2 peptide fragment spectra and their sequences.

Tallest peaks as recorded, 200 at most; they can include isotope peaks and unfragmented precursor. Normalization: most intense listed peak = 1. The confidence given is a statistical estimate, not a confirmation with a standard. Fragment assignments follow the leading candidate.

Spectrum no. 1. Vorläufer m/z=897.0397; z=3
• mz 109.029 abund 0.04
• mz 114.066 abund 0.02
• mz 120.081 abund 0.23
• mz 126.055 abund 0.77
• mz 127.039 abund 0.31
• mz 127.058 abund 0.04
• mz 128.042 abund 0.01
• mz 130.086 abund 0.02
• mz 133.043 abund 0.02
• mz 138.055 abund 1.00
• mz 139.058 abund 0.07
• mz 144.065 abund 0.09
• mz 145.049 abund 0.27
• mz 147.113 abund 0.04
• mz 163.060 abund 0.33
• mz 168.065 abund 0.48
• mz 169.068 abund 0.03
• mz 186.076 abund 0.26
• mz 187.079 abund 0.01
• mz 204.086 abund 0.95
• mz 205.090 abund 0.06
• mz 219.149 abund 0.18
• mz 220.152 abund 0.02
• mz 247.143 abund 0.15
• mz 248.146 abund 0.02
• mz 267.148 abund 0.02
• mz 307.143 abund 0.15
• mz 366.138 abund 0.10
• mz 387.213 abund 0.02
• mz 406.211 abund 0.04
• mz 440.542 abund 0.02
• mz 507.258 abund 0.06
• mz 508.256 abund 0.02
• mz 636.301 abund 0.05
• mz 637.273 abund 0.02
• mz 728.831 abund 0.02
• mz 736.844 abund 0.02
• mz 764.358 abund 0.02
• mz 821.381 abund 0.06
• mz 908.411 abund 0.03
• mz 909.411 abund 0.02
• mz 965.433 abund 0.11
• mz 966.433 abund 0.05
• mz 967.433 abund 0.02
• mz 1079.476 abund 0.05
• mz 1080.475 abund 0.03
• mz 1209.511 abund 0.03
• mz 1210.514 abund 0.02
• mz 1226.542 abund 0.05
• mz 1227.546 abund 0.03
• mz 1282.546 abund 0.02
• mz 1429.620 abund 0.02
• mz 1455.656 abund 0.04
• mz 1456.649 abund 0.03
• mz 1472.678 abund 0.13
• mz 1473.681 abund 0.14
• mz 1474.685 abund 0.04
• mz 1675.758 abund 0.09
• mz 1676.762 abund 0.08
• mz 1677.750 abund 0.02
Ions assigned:
147.11 → y1+ +K
307.14 → y2+ +C[+57.0215]
406.21 → y3+ +V
507.26 → y4+ +T
636.30 → y5+ +E
764.36 → y6+ +Q
821.38 → y7+ +G
908.41 → y8+ +S
965.43 → y9+ +G
1079.48 → y10+ +N
1226.54 → y11+ +F
247.14 → b2+ +VF
130.09 → y1-NH3+
1209.51 → y11-NH3+
219.15 → a2+
138.06 → ox HexNAc fragment
144.07 → ox HexNAc fragment
168.07 → ox HexNAc-2H2O
186.08 → ox HexNAc-H2O
204.09 → ox HexNAc
366.14 → ox HexHexNAc
736.84 → Y0++
1472.68 → Y0+
1675.76 → Y1+
120.08 → imm(F)
133.04 → imm(C(cam))
139.06 → ox HexNAc fragment M+1
169.07 → ox HexNAc-2H2O M+1
187.08 → ox HexNAc-H2O M+1
205.09 → ox HexNAc M+1
220.15 → a2+ M+1
248.15 → b2+ M+1
909.41 → y8+ M+1
966.43 → y9+ M+1
967.43 → y9+ M+2
1080.48 → y10+ M+1
1210.51 → y11-NH3+ M+1
1227.55 → y11+ M+1
1473.68 → Y0+ M+1
1474.69 → Y0+ M+2
1676.76 → Y1+ M+1
Plausible peptides:
1) VFFN[+1216.4229]GSGQETVC[+57.0215]K (90%)
Theoretical neutral mass: 2688.0994 Da | Species: Rattus norvegicus | Order not shown by the fragments: V1-F2

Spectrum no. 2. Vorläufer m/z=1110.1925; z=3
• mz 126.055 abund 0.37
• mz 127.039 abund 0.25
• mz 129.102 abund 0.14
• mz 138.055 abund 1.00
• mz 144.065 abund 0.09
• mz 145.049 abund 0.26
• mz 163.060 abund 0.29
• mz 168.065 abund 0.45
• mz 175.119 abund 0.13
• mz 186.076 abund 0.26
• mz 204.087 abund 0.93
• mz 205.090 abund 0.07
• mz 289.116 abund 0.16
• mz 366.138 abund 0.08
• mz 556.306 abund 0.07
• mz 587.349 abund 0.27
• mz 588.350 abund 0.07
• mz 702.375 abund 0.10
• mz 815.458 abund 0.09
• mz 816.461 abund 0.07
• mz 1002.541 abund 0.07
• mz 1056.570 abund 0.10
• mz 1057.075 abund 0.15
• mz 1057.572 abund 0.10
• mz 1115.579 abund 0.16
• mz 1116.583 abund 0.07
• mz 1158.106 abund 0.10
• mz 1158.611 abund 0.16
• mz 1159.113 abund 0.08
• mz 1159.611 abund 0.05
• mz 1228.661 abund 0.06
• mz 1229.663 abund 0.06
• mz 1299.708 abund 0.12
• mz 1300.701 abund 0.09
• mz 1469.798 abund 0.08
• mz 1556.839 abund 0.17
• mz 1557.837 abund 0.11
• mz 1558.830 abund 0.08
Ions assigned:
175.12 → y1+ +R
587.35 → y5+
702.38 → y6+ +D
815.46 → y7+ +I
1115.58 → y9+ +NW
1228.66 → y10+ +I
1299.71 → y11+ +A
1469.80 → y13+ +GL
1556.84 → y14+ +S
556.31 → b5+
138.06 → ox HexNAc fragment
144.07 → ox HexNAc fragment
168.07 → ox HexNAc-2H2O
186.08 → ox HexNAc-H2O
204.09 → ox HexNAc
366.14 → ox HexHexNAc
1056.57 → Y0++
1158.11 → Y1++
205.09 → ox HexNAc M+1
588.35 → y5+ M+1
816.46 → y7+ M+1
1057.08 → Y0++ M+1
1057.57 → Y0++ M+2
1116.58 → y9+ M+1
1158.61 → Y1++ M+1
1159.11 → Y1++ M+2
1159.61 → Y1++ M+3
1229.66 → y10+ M+1
1300.70 → y11+ M+1
1557.84 → y14+ M+1
1558.83 → y14+ M+2
Plausible peptides:
1) VDKN[+1216.4229]VSGLAINWIDGEILR (90%)
Theoretical neutral mass: 3327.5604 Da | Species: Rattus norvegicus | Order not shown by the fragments: V1-V5, G7-L8, N11-W12, G15-L18

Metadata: Sample species: Rattus norvegicus. Proteins were subjected to digestion with trypsin.